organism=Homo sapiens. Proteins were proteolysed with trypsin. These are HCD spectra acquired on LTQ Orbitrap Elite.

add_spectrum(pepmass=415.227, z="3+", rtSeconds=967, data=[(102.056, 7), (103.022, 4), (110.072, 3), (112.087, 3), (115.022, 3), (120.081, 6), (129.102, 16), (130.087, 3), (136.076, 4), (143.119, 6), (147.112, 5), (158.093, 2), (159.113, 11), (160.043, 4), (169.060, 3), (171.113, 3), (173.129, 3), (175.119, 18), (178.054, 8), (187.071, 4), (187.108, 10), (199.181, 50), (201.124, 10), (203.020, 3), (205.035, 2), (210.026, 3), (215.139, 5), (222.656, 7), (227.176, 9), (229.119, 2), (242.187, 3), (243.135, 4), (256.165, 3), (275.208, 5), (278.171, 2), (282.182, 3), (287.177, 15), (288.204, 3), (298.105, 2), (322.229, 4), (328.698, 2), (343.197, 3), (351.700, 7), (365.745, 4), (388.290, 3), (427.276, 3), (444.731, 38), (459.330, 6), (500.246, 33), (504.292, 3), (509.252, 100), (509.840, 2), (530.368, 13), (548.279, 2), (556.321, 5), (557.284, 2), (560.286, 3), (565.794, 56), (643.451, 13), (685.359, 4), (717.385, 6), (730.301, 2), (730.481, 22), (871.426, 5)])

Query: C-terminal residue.
R, that is, arginine.

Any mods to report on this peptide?
No modifications to list.

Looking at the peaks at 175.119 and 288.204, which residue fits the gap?
For a gap of 113.085, the match is leucine or isoleucine (L/I), with residue mass 113.084.

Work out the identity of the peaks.
175.119 (y1 +R); 288.204 (y2 +L); 222.656 (y3 2+ +R); 287.177 (y4 2+ +E); 351.700 (y5 2+ +E); 444.731 (y7 2+ +GE); 509.252 (y8 2+ +E); 565.794 (y9 2+ +L); 227.176 (b2 +LL); 158.093 (y1-NH3); 427.276 (y3-NH3); 556.321 (y4-NH3); 278.171 (y4-H2O 2+); 685.359 (y5-NH3); 871.426 (y7-NH3); 500.246 (y8-H2O 2+); 557.284 (y9-NH3 2+); 199.181 (a2); 169.060 (internal EG-H2O); 187.071 (internal EG); 215.139 (internal LE-CO); 243.135 (internal LE); 102.056 (immonium E); 112.087 (immonium R-NH3)

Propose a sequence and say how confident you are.
LLEGEEERLR [99%]

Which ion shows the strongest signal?
m/z 509.252 is due to y8 2+, that is, the last 8 residues (EGEEERLR), charge 2+.

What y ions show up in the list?
y1, y2, y3, y4, y5, y7, y8 and y9.

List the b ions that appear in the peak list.
b2.

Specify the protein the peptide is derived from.
Prelamin-A/C (LMNA, P02545), residues 379 to 388.